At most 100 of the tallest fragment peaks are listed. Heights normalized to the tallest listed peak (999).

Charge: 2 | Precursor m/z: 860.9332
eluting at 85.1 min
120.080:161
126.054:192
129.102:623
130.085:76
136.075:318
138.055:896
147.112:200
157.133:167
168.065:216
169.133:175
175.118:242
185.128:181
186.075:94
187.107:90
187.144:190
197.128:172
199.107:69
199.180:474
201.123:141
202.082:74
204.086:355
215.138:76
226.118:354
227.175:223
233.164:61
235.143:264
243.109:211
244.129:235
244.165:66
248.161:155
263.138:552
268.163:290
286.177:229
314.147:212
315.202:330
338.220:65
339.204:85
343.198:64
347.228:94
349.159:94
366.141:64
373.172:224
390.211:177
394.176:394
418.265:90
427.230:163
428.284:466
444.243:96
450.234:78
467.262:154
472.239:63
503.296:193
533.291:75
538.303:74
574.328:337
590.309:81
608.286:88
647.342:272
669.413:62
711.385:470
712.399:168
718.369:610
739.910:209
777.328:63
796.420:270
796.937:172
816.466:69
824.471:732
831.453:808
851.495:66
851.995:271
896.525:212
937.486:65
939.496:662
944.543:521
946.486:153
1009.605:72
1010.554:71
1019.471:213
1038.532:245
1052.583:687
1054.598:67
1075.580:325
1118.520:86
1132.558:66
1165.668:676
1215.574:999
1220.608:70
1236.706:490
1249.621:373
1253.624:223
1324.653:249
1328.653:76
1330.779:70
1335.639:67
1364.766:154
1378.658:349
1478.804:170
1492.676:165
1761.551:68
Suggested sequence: VSGVEC(pam)MIIANDATVK (90%)
Formula: C72H125N19O25S2
Error: -1.0 ppm
Source protein: Methylcrotonoyl-CoA carboxylase beta chain, mitochondrial (MCCC2, Q9HCC0)
Precursor neutral mass: 1719.852 Da
Fragment annotation: 129.102 is y1-H2O+; 130.085 is y1-NH3+; 147.112 is y1+; 187.107 is b2+; 226.118 is b3-H2O+; 244.129 is b3+; 315.202 is a4+; 343.198 is b4+; 347.228 is y3+; 373.172 is internal SGVE; 418.265 is y4+; 444.243 is a5+; 472.239 is b5+; 533.291 is y5+; 538.303 is y10++; 647.342 is y6+; 718.369 is y7+; 777.328 is b7+; 831.453 is y8+; 944.543 is y9+; 1075.580 is y10+; 1249.621 is y11+; 1378.658 is y12+

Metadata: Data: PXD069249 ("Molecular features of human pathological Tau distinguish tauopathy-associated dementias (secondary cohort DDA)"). organism=Homo sapiens. Sample conditions: material: brain tissue, Brodmann area 39; extract: sarkosyl-insoluble fraction; clinical group: progressive supranuclear palsy. Cleaved with trypsin. The instrument was Q Exactive HF, and the fragmentation method was HCD.